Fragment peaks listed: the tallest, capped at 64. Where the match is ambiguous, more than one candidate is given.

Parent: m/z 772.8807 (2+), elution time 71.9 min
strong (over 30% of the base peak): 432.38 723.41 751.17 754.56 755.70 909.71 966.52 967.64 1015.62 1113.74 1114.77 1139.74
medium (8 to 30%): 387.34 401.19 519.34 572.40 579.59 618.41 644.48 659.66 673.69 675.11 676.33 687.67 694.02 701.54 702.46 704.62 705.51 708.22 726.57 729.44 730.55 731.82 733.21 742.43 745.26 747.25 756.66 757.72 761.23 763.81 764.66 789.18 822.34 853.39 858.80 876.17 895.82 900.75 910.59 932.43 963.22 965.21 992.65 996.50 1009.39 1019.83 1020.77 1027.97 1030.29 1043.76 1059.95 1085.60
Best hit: VGAGFFGGEGFLMQK
Confidence: 99%
Modified residues: none; Backbone bonds with an ion: 7 of 14; Protein match: TIGR00266 family protein (SAMN02745229_04060, A0A1M6GB22); Organism: Butyrivibrio fibrisolvens; Observed mass: 1543.747 Da; Residues whose order the peaks leave open: V1-A3, G4-F5, G8-E9, G10-F11, M13-K15
Assignments:
- 432.38: b_5
- 519.34: y_4
- 579.59: b_6
- 618.41: b_7-18
- 659.66: y_12(2+)
- 723.41: y_6
- 822.34: b_9
- 909.71: y_8
- 910.59: y_8+i
- 966.52: y_9
- 967.64: y_9+i
- 1113.74: y_10
- 1114.77: y_10+i
- 1139.74: b_12

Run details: The proteins were cleaved with trypsin. MS/MS fragmentation: CID. MS2 resolution: low (0.5 m/z tolerance).